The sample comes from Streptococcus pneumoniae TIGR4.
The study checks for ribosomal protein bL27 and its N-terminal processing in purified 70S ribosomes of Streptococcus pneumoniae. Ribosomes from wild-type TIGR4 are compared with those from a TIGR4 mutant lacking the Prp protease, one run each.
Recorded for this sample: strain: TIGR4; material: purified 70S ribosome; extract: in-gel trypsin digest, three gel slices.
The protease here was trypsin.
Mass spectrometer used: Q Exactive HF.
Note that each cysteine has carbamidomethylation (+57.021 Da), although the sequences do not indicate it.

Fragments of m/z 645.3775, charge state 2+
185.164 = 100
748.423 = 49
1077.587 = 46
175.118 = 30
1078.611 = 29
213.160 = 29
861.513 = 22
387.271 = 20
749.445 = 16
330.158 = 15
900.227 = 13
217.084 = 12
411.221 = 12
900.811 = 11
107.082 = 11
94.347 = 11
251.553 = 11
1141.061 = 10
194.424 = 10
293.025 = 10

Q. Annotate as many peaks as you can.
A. 175.12 (y1); 387.27 (y3); 748.42 (y6); 861.51 (y7); 1077.59 (y9); 213.16 (b2); 411.22 (b4-H2O); 185.16 (a2)

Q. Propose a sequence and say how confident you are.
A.
1. VISEIFVDVIR | 99%